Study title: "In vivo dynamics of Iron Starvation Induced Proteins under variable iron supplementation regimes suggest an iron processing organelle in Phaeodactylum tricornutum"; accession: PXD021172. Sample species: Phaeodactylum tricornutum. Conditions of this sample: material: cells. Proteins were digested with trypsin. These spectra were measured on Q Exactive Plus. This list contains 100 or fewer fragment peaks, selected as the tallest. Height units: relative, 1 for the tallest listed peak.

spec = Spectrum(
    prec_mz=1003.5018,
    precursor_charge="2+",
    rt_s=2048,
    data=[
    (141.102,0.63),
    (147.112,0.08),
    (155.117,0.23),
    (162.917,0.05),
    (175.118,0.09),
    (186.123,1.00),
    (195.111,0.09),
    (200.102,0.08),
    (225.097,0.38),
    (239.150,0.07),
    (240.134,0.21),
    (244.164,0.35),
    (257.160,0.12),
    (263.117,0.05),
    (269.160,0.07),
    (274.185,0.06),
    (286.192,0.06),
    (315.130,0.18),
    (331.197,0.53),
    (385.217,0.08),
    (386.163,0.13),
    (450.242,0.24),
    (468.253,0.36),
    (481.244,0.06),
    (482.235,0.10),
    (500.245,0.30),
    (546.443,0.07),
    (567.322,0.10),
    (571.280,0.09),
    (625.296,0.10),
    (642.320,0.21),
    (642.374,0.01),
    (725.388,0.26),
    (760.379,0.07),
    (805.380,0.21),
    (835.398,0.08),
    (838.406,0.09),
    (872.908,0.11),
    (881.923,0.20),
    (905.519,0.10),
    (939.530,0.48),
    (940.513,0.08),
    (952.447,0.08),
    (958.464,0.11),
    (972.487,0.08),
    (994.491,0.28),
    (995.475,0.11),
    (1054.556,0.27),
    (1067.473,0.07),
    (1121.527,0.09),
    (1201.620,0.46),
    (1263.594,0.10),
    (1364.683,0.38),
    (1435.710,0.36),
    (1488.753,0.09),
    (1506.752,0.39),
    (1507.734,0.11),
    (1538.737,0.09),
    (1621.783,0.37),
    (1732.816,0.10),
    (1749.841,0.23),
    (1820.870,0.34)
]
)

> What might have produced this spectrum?
(cam)-KAQDAAYFDTLGTVHSPK
P(correct): 90%

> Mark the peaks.
147.112 y1; 186.123 b1; 200.102 int. AQ; 225.097 int. HS; 239.150 b2-H2O; 240.134 b2-NH3; 244.164 y2; 257.160 b2; 315.130 int. AQD; 331.197 y3; 385.217 b3; 386.163 int. AQDA; 450.242 y4-H2O; 468.253 y4; 482.235 b4-H2O; 500.245 b4; 567.322 y5; 571.280 b5; 625.296 b6-NH3; 642.320 b6; 725.388 y7; 805.380 b7; 838.406 b15++; 872.908 b16-H2O++; 881.923 b16++; 939.530 y9; 952.447 b8; 994.491 precursor-H2O++; 1054.556 y10; 1067.473 b9; 1201.620 y11; 1263.594 b11-H2O; 1364.683 y12; 1435.710 y13; 1488.753 y14-H2O; 1506.752 y14; 1538.737 b14; 1621.783 y15; 1732.816 y16-NH3; 1749.841 y16; 1820.870 y17

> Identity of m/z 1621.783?
mz=1621.783; ion=y15; description=the last 15 residues (DAAYFDTLGTVHSPK), charge 1+

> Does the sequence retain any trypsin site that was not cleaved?
1, C-terminal to K1.

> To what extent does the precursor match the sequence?
The m/z calculates to 1003.5025, so the error is -0.7 ppm.